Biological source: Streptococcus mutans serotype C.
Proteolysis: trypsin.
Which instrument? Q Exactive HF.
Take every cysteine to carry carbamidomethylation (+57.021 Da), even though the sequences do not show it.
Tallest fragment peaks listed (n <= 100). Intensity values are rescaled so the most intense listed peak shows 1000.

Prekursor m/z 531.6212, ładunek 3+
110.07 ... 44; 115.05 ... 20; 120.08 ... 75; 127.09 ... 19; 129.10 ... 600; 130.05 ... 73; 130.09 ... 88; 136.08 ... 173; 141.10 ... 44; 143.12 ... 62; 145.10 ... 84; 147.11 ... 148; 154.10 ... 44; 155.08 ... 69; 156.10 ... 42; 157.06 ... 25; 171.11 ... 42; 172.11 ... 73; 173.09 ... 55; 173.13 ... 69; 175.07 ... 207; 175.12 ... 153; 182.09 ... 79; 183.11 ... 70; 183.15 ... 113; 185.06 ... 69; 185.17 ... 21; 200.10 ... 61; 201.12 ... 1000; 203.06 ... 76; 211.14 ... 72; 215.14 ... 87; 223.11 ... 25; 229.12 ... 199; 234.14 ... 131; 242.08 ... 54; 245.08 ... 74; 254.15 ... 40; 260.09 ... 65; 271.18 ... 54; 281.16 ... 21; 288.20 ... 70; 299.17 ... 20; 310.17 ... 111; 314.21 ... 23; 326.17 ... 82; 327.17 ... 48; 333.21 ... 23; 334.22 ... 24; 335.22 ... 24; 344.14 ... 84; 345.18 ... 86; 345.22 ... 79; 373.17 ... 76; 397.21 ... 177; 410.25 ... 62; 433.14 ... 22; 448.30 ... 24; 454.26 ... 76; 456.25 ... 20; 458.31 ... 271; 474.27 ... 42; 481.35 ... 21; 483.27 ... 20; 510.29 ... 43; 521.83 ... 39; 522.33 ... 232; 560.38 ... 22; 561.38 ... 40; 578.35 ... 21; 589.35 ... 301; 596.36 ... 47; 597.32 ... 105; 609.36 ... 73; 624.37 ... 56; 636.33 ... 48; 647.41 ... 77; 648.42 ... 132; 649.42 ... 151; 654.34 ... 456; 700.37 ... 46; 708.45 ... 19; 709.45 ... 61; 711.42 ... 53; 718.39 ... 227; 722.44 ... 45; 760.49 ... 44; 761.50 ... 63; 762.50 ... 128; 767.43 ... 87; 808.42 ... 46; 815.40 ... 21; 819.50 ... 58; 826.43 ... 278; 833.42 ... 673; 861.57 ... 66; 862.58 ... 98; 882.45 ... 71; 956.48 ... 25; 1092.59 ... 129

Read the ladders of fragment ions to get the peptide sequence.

The precursor is at m/z 531.6212, its charge is 3+, and its neutral mass is 1591.842 Da.

y series, C-terminal end first, starting from the mass of water plus a proton (19.018):
y1 147.11: +128.09 = K
y2 310.17: +163.06 = Y
y3 397.21: +87.04 = S
y4 510.29: +113.08 = L/I
y5 597.32: +87.03 = S
y6 654.34: +57.02 = G
y7 767.43: +113.09 = L/I
y8 882.45: +115.02 = D
y10 1092.59: +210.14 = a gap that fits L/I + P (order open)
Spacing between the final y ion and MH+: 500.26 = a gap (residues unknown)

Starting from a proton (1.007), the b series reads from the N-terminus:
b2 203.06: +202.05 = a gap that fits D + S (order open)
b3 260.09: +57.03 = G
b4 373.17: +113.08 = L/I
b ion 826.43: +453.26 = a gap (residues unknown)

b 373.17 plus y 1092.59 differs from the neutral mass plus two protons by 128.10 = K

Combined: <gap 202.05>GLK<gap 210.14>DLGSLSYK. These steps give only the mass of each gap. Mass does not tell L from I, so L stands for either.

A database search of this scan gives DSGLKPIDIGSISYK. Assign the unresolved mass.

The gap of 202.05 is DS, calculated 202.059.
The gap of 210.14 is PI, calculated 210.137.
Total: 1591.846 Da calculated, 1591.842 Da from the precursor.

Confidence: 0.99
What each peak is: 129.10 -> y1-H2O | 654.34 -> y6 | 826.43 -> b8 | 175.07 -> a2 | 397.21 -> y3 | 136.08 -> immonium Y | 147.11 -> y1 | 1092.59 -> y10 | 310.17 -> y2 | 597.32 -> y5 | 130.09 -> y1-NH3 | 767.43 -> y7 | 345.18 -> a4 | 326.17 -> internal PID | 203.06 -> b2 | 454.26 -> internal KPID | 373.17 -> b4 | 882.45 -> y8 | 185.06 -> b2-H2O | 260.09 -> b3 | 242.08 -> b3-H2O | 636.33 -> y6-H2O | 808.42 -> b8-H2O | 510.29 -> y4
Probable co-eluting peptide: DLDEMGIIR (2+), giving 175.12 -> y1 | 229.12 -> b2 | 288.20 -> y2 | 344.14 -> b3 | 458.31 -> y4 | 589.35 -> y5 | 718.39 -> y6 | 833.42 -> y7